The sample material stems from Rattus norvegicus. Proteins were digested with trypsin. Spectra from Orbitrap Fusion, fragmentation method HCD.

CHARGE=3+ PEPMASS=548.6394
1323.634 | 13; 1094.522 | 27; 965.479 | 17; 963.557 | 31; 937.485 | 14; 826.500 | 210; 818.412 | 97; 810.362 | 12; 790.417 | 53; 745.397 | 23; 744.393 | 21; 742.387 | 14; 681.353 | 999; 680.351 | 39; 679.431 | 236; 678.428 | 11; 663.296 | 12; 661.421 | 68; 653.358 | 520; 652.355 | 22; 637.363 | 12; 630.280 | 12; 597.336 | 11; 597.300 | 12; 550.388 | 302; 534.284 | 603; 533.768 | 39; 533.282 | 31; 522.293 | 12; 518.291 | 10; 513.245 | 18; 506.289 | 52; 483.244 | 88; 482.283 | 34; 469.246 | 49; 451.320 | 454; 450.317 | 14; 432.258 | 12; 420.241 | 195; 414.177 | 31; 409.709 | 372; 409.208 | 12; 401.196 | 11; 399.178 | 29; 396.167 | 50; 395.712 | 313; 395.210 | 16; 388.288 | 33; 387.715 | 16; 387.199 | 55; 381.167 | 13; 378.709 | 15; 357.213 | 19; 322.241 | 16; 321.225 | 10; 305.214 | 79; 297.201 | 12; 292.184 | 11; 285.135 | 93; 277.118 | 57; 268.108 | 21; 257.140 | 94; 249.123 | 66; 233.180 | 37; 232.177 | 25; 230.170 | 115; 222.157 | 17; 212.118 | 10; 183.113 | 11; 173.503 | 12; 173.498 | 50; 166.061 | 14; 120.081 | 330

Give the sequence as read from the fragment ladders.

Since the precursor at m/z 548.6394 has charge 3+, its neutral mass is 1642.896 Da.

y ions in order from the C-terminus, measured from water plus a proton (19.018):
y1 451.320: +432.302 = K(+304.21)
y2 550.388: +99.068 = V
y3 679.431: +129.043 = E
y4 826.500: +147.069 = F
y5 963.557: +137.057 = H
Spacing between the final y ion and MH+: 680.35 = an unassigned stretch

Series: b; read from: N-terminus; start: a proton (1.007):
b1 420.241: +419.234 = D with the terminal +304.21
b2 534.284: +114.043 = N
b3 681.353: +147.069 = F
b4 818.412: +137.059 = H
b5 965.479: +147.067 = F
b6 1094.522: +129.043 = E
Mass difference, last b ion to MH+ minus H2O: 531.37 = a gap that fits K(+304.21) + V (order open)

The spectrum is assigned to (tmtpro)-DNFHFEVK(tmtpro), calculated mass 1642.896 Da.

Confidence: confident, 99%
Peak labels: b(3) (681.35), b(2) (534.28), a(3) (653.36), y(1) (451.32), b(4)^2 (409.71), immonium F (120.08), y(2) (550.39), y(3) (679.43), y(4) (826.50), b(1) (420.24), b(4) (818.41), int FH-CO (257.14), int FH (285.14), b(5)^2 (483.24), cleaved tag (305.21), y(3)-H2O (661.42), int FE-CO (249.12), int FE (277.12), a(4) (790.42), a(2) (506.29), int HFE-H2O (396.17), y(5)^2 (482.28), y(5) (963.56), int HFE (414.18), int NFH (399.18), b(6) (1094.52), int HFEV (513.25), b(5) (965.48), a(5) (937.49), b(7)^2 (597.30), b(4)-NH3^2 (401.20)